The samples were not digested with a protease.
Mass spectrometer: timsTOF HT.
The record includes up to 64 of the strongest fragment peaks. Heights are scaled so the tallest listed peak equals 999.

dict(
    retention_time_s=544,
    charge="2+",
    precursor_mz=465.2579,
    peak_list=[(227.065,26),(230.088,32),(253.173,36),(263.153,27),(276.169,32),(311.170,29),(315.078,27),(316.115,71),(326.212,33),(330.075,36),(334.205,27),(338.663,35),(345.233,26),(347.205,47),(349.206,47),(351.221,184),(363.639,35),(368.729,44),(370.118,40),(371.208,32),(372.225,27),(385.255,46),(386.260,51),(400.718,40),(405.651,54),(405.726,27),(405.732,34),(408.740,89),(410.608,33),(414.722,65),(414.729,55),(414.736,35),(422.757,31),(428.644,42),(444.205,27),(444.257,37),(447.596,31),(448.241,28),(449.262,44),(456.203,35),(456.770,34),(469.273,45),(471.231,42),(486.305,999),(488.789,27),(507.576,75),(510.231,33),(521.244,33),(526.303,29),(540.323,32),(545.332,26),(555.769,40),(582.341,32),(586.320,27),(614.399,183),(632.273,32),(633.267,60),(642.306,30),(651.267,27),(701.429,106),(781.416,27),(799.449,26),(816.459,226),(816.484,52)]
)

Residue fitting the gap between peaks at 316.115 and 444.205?
Peak-to-peak difference 128.090; matches lysine (K), residue mass 128.095.

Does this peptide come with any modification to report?
Yes. Modification(s): acetylation on the N-terminus.

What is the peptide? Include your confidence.
* (+42.01)-ADSKPLRT [very high]

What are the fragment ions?
y2 (276.17), y4 (486.31), y5 (614.40), y6 (701.43), y6++ (351.22), y7 (816.46), y7++ (408.74), b3 (316.12), b4 (444.21), b7++ (405.73), y3-NH3 (372.23), y4-NH3 (469.27)

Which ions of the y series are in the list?
y2, y4, y5, y6 and y7.

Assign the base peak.
m/z 486.305 is labelled y4, which refers to the last 4 residues (PLRT), charge 1+.